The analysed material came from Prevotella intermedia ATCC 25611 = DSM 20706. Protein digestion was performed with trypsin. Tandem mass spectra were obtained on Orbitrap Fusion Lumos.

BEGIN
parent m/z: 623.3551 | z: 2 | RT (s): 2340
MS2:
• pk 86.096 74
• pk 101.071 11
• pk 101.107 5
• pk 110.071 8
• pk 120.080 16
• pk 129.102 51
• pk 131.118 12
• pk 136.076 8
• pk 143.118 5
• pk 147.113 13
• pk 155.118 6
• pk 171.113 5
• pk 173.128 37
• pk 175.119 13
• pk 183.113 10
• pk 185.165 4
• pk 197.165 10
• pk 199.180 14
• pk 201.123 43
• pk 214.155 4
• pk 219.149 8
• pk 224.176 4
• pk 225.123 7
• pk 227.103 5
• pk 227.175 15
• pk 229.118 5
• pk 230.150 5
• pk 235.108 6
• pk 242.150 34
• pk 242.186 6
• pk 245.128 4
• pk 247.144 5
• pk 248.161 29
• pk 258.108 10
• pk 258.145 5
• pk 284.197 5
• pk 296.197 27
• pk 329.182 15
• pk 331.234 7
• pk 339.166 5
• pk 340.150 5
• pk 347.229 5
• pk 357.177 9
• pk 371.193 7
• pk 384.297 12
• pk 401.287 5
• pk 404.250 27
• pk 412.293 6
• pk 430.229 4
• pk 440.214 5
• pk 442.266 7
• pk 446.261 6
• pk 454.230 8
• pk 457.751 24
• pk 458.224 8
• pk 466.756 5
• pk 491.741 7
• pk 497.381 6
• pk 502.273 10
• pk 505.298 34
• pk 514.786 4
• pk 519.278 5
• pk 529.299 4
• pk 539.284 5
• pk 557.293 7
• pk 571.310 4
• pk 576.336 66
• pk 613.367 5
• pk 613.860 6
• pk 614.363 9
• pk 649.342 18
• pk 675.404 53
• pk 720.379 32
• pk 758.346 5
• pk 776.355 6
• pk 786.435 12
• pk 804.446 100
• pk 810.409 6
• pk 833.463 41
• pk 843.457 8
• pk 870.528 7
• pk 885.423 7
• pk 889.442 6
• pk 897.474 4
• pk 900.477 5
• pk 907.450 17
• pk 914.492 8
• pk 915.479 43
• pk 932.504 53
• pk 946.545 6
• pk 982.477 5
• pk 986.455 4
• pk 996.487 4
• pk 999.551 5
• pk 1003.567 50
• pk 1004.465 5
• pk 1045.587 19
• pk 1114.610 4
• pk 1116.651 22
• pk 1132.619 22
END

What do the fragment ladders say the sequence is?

At charge 2+, a precursor m/z of 623.3551 gives a neutral mass of 1244.696 Da.

y series from the C-terminal end, starting value H2O + H+ (19.018):
y1 147.113: +128.095 = K
y2 248.161: +101.048 = T
y3 347.229: +99.068 = V
y4 404.250: +57.021 = G
y5 505.298: +101.048 = T
y6 576.336: +71.038 = A
y7 675.404: +99.068 = V
y8 804.446: +129.042 = E
y9 932.504: +128.058 = Q
y10 1045.587: +113.083 = L/I
y11 1132.619: +87.032 = S
The last y ion falls 113.08 short of MH+, which corresponds to L/I

b ions in order from the N-terminus, measured from a proton (1.007):
b2 201.123: +200.116 = a gap that may be L/I + S, or T + V (this step gives no order)
b4 442.266: +241.143 = a gap that may be L/I + Q (this step gives no order)
b5 571.310: +129.044 = E

LSLQEVATGVTK is the matched peptide, and its calculated mass is 1244.698 Da. The steps do not tell L from I, so the letters chosen there are not shown by the ladders.

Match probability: 99%
Assigned peaks:
86.096 immonium L/I
101.071 immonium Q
101.107 immonium K
129.102 y1-H2O
143.118 internal-VA-CO
147.113 y1
171.113 internal-VA
173.128 a2
183.113 b2-H2O
201.123 b2
214.155 internal-LQ-CO
229.118 internal-EV
230.150 y2-H2O
242.150 internal-LQ
248.161 y2
258.108 internal-QE
258.145 internal-TGV
296.197 b3-H2O
329.182 internal-SLQ
339.166 internal-QEV-H2O
347.229 y3
357.177 internal-QEV
371.193 internal-LQE
404.250 y4
442.266 b4
457.751 y9-H2O(2+)
458.224 internal-SLQE
466.756 y9(2+)
505.298 y5
514.786 y10-NH3(2+)
571.310 b5
576.336 y6
675.404 y7
786.435 y8-H2O
804.446 y8
914.492 y9-H2O
915.479 y9-NH3
932.504 y9
1045.587 y10
1114.610 y11-H2O
1132.619 y11
Probably co-isolated: KLGILAFGNVGR (2+, m/z 622.88): y1 175.119, b2 242.186, b4 412.293, y5 502.273, y6 649.342, y7 720.379, y8 833.463, y9 946.545, y10 1003.567, y11 1116.651